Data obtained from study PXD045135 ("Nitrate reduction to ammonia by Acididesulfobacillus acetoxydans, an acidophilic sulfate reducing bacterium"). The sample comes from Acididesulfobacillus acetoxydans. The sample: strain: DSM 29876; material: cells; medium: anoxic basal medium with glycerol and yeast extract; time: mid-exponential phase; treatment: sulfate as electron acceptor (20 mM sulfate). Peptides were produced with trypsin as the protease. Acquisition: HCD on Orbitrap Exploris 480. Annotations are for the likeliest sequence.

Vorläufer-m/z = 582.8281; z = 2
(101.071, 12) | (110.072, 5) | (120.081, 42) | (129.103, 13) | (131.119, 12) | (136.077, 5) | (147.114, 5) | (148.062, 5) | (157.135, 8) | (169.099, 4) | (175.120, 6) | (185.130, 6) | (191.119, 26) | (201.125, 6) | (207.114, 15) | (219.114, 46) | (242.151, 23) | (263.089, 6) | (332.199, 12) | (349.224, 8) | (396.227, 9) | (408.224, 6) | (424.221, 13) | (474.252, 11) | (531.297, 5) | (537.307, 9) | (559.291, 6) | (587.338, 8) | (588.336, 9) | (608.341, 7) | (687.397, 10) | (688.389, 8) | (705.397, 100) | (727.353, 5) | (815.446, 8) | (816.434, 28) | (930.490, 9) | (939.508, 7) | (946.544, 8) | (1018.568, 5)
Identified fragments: 147.11 = y1 +K, 424.22 = y3 +NY, 537.31 = y4 +L, 608.34 = y5 +A, 705.40 = y6 +P, 946.54 = y8 +LQ, 219.11 = b2 +FA, 332.20 = b3 +L, 129.10 = y1-H2O, 816.43 = y7-NH3, 191.12 = a2, 157.14 = internal-AL-CO, 169.10 = internal-PA, 185.13 = internal-AL, 242.15 = internal-LQ, 396.23 = internal-PALN, 559.29 = internal-PALNY, 101.07 = immonium Q, 120.08 = immonium F, 136.08 = immonium Y
Putative IDs: {"FALQPALNYK": 0.99}
PTMs: none
Error: +6.7 ppm
Share of listed intensity explained: 71%
Cleavages seen: 7 of 9
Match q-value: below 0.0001
Measured neutral mass: 1163.642 Da
Residues whose order the peaks leave open: F1-A2, N8-Y9